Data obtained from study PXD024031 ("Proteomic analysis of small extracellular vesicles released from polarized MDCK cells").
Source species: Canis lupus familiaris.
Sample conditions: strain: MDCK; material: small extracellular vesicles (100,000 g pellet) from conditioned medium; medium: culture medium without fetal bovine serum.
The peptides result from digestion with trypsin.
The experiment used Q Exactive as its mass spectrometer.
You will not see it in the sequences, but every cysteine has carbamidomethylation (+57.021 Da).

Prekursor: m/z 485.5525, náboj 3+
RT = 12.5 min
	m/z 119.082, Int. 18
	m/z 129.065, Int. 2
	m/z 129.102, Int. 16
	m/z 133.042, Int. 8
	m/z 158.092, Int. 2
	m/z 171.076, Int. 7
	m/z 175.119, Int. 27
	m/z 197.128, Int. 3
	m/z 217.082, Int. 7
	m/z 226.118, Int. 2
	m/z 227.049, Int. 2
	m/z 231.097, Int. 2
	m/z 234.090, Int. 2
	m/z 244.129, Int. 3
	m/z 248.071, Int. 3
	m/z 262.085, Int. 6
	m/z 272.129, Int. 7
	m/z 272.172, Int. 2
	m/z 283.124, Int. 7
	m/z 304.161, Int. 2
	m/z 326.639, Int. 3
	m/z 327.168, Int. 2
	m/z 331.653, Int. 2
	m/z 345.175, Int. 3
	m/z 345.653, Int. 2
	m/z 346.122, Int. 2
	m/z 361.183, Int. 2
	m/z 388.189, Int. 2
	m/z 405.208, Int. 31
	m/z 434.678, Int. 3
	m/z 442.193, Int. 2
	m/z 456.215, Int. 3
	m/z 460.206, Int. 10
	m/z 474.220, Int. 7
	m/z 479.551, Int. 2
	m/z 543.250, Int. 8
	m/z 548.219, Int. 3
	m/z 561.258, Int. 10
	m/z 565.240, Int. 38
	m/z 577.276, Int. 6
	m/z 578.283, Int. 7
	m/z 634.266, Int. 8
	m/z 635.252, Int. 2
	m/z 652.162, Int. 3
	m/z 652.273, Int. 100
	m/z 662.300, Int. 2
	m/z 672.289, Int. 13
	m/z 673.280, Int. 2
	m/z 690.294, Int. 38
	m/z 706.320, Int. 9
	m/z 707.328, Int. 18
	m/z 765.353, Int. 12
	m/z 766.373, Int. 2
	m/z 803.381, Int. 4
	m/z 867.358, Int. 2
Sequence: TDKDTEISCTER (prob. 0.99)
Bonds covered: 10 of 11
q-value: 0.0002
Annotation:
m/z 652.27: y5
m/z 690.29: b6
m/z 565.24: y4
m/z 405.21: y3
m/z 175.12: y1
m/z 672.29: b6-H2O
m/z 765.35: y6
m/z 561.26: b5
m/z 460.21: b4
m/z 133.04: C(cam) immonium
m/z 634.27: y5-H2O
m/z 283.12: y4^2
m/z 272.13: b5-H2O^2
m/z 217.08: b2
m/z 474.22: internal KDTE
m/z 262.09: internal CT
m/z 803.38: b7
m/z 244.13: internal DK
m/z 345.18: b3
m/z 248.07: internal SC
m/z 326.64: y5^2
m/z 548.22: y4-NH3
m/z 231.10: internal TE
m/z 635.25: y5-NH3
m/z 327.17: b3-H2O
m/z 442.19: b4-H2O
m/z 662.30: a6
m/z 304.16: y2
m/z 479.55: precursor-H2O^3
m/z 234.09: internal CT-CO
m/z 345.65: b6^2
m/z 346.12: internal DTE
m/z 158.09: y1-NH3